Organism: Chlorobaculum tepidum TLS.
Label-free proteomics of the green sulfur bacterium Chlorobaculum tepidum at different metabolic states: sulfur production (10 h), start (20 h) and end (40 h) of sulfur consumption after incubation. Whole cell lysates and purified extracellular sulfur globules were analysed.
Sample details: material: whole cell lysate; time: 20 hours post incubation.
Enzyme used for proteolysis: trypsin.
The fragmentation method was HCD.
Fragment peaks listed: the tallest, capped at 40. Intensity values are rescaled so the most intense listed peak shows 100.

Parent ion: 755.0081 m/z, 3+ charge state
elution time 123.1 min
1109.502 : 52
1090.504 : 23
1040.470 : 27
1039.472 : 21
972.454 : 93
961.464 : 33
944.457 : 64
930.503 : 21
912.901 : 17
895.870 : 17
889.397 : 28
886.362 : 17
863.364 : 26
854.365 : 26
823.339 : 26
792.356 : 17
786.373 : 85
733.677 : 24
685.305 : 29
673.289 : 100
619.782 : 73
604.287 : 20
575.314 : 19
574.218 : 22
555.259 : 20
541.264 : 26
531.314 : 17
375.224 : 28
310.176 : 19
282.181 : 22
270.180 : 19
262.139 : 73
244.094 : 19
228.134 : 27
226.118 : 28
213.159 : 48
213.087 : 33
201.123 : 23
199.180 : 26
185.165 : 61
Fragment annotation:
262.139 y2 +DK
375.224 y3 +I
531.314 y5 +GV
673.289 b6
786.373 b7 +L
972.454 b8 +W
1109.502 b9 +H
555.259 b9^2+
619.782 b10^2+ +E
685.305 b11^2+ +M
823.339 b13^2+ +M[Oxidation]E
961.464 y9-CH4SO
1090.504 y10-CH4SO
886.362 b15-H2O^2+
944.457 a8
733.677 precursor-CH4SO^3+
185.165 internal VI-CO
213.159 internal VI
270.180 internal GVI
Best hit: TREGNDLWHEMM[Oxidation]ESGVIDK, probable; or TREGNDLWHEM[Oxidation]MESGVIDK, outside chance
The fragments leave the site open.
Modifications: oxidation on M12; Elemental formula: C94H147N27O34S2; Theoretical neutral mass: 2262.0045 Da; Bond coverage: 10 of 18; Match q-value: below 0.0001; Protein: ATP synthase subunit beta 2 (atpD2, Q8KAC9); Position in protein: 185-203; Taxon: Chlorobaculum tepidum; Precursor neutral mass: 2262.002 Da; Order not shown by the fragments: T1-D6, M12-E13, G15-V16, D18-K19